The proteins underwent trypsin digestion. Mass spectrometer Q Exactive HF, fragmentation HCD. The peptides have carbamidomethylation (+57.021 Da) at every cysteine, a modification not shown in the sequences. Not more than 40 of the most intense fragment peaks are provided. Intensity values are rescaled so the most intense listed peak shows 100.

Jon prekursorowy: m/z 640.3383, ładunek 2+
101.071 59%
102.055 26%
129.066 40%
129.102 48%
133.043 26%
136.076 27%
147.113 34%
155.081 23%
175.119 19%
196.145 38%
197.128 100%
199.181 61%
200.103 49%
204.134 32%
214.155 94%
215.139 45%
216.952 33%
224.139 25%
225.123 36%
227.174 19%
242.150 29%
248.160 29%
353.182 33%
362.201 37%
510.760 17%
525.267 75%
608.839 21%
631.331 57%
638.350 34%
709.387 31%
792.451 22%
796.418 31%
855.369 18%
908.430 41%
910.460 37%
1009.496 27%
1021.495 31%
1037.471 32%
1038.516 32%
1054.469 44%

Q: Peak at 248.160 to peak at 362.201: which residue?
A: Gap 114.041: asparagine (N), residue mass 114.043.

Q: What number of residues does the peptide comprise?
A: It contains 11 residues.

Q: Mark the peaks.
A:
147.113 y1
248.160 y2
362.201 y3
525.267 y4
638.350 y5
709.387 y6
796.418 y7
910.460 y8
1038.516 y9
242.150 b2
129.102 y1-H2O
1021.495 y9-NH3
510.760 y9-H2O++
224.139 b2-H2O
225.123 b2-NH3
353.182 b3-NH3
101.071 a1
214.155 a2
631.331 precursor-H2O++
136.076 Imm-Y

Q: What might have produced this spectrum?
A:
- QIQNSAIYNTK	very strong, 99%

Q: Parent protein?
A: Kinesin-like protein (QR46_0535, A0A132NZD8), residues 941 to 951.

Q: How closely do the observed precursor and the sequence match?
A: Using the theoretical m/z of 640.3357, one obtains an error of +4.1 ppm.